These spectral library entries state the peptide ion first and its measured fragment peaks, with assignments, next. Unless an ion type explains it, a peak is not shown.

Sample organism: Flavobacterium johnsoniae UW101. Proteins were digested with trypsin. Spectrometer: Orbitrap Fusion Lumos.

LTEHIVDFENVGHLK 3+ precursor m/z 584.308
  1354.660(9) [b12]
  1270.672(17) [y11]
  1198.571(15) [b10]
  1157.589(24) [y10]
  1140.562(7) [y10-NH3]
  1139.585(8) [y10-H2O]
  1084.526(25) [b9]
  1058.522(32) [y9]
  1041.500(13) [y9-NH3]
  955.486(56) [b8]
  943.497(17) [y8]
  927.487(11) [a8]
  819.418(10) [y14^2]
  808.417(95) [b7]
  796.429(40) [y7]
  790.408(12) [b7-H2O]
  779.410(22) [y7-NH3]
  778.419(14) [y7-H2O]
  693.390(28) [b6]
  667.387(100) [y6]
  665.396(7) [a6]
  650.361(28) [y6-NH3]
  594.323(55) [b5]
  566.329(19) [a5]
  553.344(46) [y5]
  481.239(54) [b4]
  454.276(93) [y4]
  453.244(12) [a4]
  408.197(12) [int(NVGH)]
  407.239(7) [int(VGHL)]
  404.713(14) [b7^2]
  397.255(17) [y3]
  389.713(9) [y7-H2O^2]
  380.193(14) [int(EHI)]
  368.156(27) [int(TEH)]
  308.171(23) [int(GHL)]
  294.156(13) [int(VGH)]
  277.117(8) [int(FE)]
  267.108(16) [int(EH)]
  260.196(19) [y2]
  251.149(24) [int(HI)]
  249.098(7) [int(EH-H2O)]
  223.154(14) [int(HI-CO)]
  215.139(8) [b2]
  195.087(28) [int(GH)]
  187.143(18) [a2]
  147.112(15) [y1]
Probability: 0.99

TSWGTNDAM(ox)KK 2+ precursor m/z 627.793
  1066.497(25) [y9]
  1002.498(18) [y9-CH4SO]
  880.420(76) [y8]
  863.394(13) [y8-NH3]
  823.397(24) [y7]
  816.422(43) [y8-CH4SO]
  722.352(18) [y6]
  533.754(38) [y9^2]
  525.243(21) [y9-NH3^2]
  524.751(13) [y9-H2O^2]
  357.157(17) [b3-H2O]
  275.207(12) [y2]
  274.118(15) [int(SW)]
  189.087(24) [b2]
  161.092(13) [a2]
  159.091(100) [Imm-W]
  147.113(14) [y1]
Probability: 0.99

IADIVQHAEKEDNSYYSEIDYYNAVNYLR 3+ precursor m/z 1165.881
  1782.827(31) [y14]
  1620.766(43) [y13 iso1]
  1619.769(36) [y13]
  1532.735(23) [y12]
  1404.690(40) [y11 iso1]
  1403.694(27) [y11]
  1290.610(100) [y10]
  1175.585(78) [y9]
  1012.521(62) [y8]
  977.506(32) [b9]
  849.461(58) [y7]
  735.415(26) [y6]
  664.384(14) [y5]
  565.310(27) [y4]
  548.279(14) [y4-NH3]
  413.238(11) [b4]
  399.225(20) [int(ADIV)]
  385.246(31) [a4]
  328.186(11) [int(DIV)]
  300.155(79) [b3]
  288.204(9) [y2]
  285.156(9) [int(NAV)]
  278.114(22) [int(YN)]
  272.160(10) [a3]
  271.176(12) [y2-NH3]
  229.118(15) [int(DI)]
  217.082(15) [int(SE)]
  214.119(12) [int(VN)]
  201.123(28) [int(DI-CO)]
  186.087(10) [int(NA)]
  185.128(14) [b2]
  175.119(34) [y1]
  158.092(18) [y1-NH3]
  157.133(24) [a2]
Probability: 0.99

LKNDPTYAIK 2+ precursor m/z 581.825
  1049.559(3) [y9]
  1016.539(4) [b9]
  921.465(56) [y8]
  903.455(8) [b8]
  886.430(2) [b8-NH3]
  807.421(10) [y7]
  692.395(49) [y6]
  674.385(2) [y6-H2O]
  595.343(2) [y5]
  577.333(2) [y5-H2O]
  546.290(5) [int(PTYAI)]
  525.283(17) [y9^2]
  516.770(3) [y9-NH3^2]
  494.296(6) [y4]
  471.255(6) [b4]
  433.207(11) [int(PTYA)]
  362.168(3) [int(PTY)]
  358.171(3) [int(KND)]
  356.228(4) [b3]
  344.159(2) [int(PTY-H2O)]
  331.233(6) [y3]
  260.196(6) [y2]
  242.185(13) [b2]
  230.076(2) [int(ND)]
  225.158(3) [b2-NH3]
  199.107(2) [int(PT)]
  147.112(12) [y1]
  136.075(3) [Imm-Y]
  130.085(7) [y1-NH3]
  129.101(100) [y1-H2O]
Probability: 0.99